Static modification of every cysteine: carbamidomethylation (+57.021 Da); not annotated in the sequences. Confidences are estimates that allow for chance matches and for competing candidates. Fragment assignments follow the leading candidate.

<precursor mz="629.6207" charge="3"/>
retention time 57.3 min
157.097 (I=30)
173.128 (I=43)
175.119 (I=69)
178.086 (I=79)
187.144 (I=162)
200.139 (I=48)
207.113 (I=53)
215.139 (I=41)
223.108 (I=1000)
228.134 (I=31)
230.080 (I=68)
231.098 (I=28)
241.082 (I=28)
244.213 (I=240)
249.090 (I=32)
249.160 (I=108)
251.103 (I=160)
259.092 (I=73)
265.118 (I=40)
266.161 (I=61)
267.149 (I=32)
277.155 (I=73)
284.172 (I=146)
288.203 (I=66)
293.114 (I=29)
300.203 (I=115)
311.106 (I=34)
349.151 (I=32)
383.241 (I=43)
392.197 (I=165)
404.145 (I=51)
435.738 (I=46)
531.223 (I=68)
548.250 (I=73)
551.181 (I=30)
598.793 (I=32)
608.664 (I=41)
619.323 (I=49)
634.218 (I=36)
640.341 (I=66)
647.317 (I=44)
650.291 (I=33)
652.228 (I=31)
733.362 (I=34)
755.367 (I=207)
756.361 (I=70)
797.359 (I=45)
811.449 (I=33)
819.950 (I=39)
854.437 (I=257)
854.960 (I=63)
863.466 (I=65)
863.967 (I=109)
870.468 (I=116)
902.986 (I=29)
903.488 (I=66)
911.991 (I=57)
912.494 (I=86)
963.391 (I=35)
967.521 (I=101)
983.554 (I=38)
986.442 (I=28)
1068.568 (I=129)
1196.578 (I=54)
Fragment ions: a2 at 223.108, b2 at 251.103, y2-H2O at 266.161, y2 at 284.172, y3 at 383.241, y5 at 640.341, y6 at 755.367, y7 at 854.437, y8 at 967.521, y9 at 1068.568
Peptide matches:
* SYEEYM[+15.9949]TLVDEQVHK - 99%
PTMs: oxidation on M6 | Calculated monoisotopic mass: 1885.8404 Da | Precursor error: -0.1 ppm | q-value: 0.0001 | Protein match: Nucleosome assembly protein, putative (EHI_139460, C4M6X1) | Precursor neutral mass: 1885.840 Da | Order not shown by the fragments: S1-Y2, E3-M6, E11-Q12, H14-K15

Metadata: Biological source: Entamoeba histolytica HM-1:IMSS. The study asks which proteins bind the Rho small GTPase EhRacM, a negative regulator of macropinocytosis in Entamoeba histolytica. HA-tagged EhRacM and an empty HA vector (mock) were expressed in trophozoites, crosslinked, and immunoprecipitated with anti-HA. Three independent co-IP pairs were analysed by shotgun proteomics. Sample conditions: strain: HM-1:IMSS; material: trophozoites; genotype: empty vector (pEhEx-HA mock); treatment: DSP crosslinking; medium: BIS medium; extract: anti-HA co-immunoprecipitation eluate. Digestion enzyme: trypsin. Measured on Orbitrap Fusion Lumos.